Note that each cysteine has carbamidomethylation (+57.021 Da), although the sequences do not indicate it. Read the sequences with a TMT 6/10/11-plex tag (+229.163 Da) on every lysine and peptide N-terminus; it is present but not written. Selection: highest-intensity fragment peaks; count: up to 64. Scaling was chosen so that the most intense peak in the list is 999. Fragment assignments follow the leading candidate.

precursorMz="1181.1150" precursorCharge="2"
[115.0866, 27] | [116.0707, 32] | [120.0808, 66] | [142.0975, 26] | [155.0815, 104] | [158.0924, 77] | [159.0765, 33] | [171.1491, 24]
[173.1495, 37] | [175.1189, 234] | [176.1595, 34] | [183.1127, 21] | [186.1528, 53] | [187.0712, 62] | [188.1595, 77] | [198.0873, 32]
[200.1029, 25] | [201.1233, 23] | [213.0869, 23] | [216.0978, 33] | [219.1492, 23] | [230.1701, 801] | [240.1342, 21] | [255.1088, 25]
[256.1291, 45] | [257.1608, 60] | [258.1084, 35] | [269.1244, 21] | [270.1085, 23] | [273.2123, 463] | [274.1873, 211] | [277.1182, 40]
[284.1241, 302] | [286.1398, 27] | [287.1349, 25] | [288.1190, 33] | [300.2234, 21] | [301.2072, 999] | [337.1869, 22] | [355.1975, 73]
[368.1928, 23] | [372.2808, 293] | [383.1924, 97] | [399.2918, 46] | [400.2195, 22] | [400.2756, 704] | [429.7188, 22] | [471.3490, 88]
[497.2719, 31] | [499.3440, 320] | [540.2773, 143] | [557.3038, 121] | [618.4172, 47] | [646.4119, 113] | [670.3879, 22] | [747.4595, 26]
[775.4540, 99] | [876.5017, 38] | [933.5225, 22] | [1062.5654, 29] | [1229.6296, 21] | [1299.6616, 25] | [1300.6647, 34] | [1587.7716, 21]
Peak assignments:
y1 +R: 175.1189
y2 +V: 274.1873
y5 +PGE: 557.3038
y6 +L: 670.3879
y15: 1299.6616
b1 +A: 301.2072
b2 +V: 400.2756
b3 +V: 499.3440
b4 +F: 646.4119
b5 +E: 775.4540
b6 +T: 876.5017
b7 +G: 933.5225
b8 +E: 1062.5654
y1-17: 158.0924
y2-17: 257.1608
y5-17: 540.2773
a1: 273.2123
a2: 372.2808
a3: 471.3490
a4: 618.4172
a5: 747.4595
PG internal: 155.0815
TG internal: 159.0765
SL-18 internal: 183.1127
GE internal: 187.0712
ASG-18 internal: 198.0873
AGA internal: 200.1029
SL internal: 201.1233
ASG internal: 216.0978
GEA internal: 258.1084
ETG-18 internal: 270.1085
FE internal: 277.1182
PGE internal: 284.1241
GEV internal: 286.1398
GAAS internal: 287.1349
ETG internal: 288.1190
GSLP internal: 355.1975
PGEV internal: 383.1924
imm. F: 120.0808
intact tag: 230.1701
y15+i: 1300.6647
Top candidate: AVVFETGEAGAASGAGSLPGEVR - secure, 99%
Modifications: only the fixed ones
Monoisotopic mass: 2360.2175 Da
Bonds covered: 12 of 22
Source protein: Microtubule-associated protein 1A (Map1a, Q9QYR6)
Organism: Mus musculus
Precursor neutral mass: 2360.215 Da
Order not fixed by the main ion series: A9-S17, P19-E21

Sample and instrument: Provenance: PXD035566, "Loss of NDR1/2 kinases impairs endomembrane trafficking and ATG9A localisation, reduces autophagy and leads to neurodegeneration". Biological source: Mus musculus. The study asks how loss of the kinases NDR1 and NDR2 in neurons affects brain proteostasis, endocytosis and autophagy. Hippocampi from five neuron-specific Ndr1/2 double knockout mice and five control littermates at postnatal day 20 were TMT 10-plex labelled and analysed for total proteome and phosphoproteome. Only two runs are deposited: one high-pH fraction of the total proteome acquired with two fragmentation methods. Sample details: strain: C57BL/6J background; material: hippocampus; time: postnatal day 20; extract: total proteome (phospho-enrichment flow-through), high-pH reversed-phase fraction; tmt mix: 5 control and 5 Ndr1/2 double knockout hippocampi; fraction: high-pH fraction 4. Peptides were generated by digestion with trypsin. Fragmentation was carried out by HCD, with Orbitrap Eclipse as the instrument.